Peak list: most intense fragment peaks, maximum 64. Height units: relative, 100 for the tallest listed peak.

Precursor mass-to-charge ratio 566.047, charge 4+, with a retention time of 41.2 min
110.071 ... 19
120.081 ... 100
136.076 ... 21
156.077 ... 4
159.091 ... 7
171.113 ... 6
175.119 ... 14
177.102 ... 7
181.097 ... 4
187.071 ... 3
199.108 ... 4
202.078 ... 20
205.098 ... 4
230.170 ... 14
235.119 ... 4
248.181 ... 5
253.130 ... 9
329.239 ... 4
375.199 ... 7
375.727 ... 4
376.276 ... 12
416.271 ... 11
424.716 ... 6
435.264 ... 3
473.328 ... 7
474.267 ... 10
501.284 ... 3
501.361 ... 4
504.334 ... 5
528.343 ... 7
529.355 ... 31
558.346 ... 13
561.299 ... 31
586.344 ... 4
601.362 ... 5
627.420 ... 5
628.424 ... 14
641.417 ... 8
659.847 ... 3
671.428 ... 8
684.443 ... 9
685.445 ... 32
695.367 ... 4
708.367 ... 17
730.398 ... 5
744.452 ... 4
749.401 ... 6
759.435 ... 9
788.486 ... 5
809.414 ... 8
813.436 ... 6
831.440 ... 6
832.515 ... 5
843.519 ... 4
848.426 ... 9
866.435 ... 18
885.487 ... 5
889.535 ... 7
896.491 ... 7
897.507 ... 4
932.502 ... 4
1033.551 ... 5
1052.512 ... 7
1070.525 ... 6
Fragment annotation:
ion	m/z
y(1)	175.119
y(5)	601.362
y(7)	759.435
y(8)	896.491
y(9)	1033.551
y(12)^2	659.847
y(13)^2	695.367
b(17)^2	866.435
b(7)-NH3	708.367
immonium H	110.071
immonium F	120.081
Possible identities:
* SPNIAELFADGLHHSAAIIER (90%)
Mods: none; Molecular formula: C100H157N29O31; Cleavages seen: 8 of 20; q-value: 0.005; Protein: TonB-dependent receptor (EU348_05590, A0A411DJZ5); Residues the ladder does not order: S1-F8, D10-L12, S15-A16, I18-E20

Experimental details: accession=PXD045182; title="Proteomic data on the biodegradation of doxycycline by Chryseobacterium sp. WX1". The sample is from Chryseobacterium sp. P567. Sample conditions: strain: WX1; material: cells; time: 24 h; medium: doxycycline degradation medium. The digestion used trypsin. The instrument in this experiment was Orbitrap Exploris 480; ions were fragmented by HCD.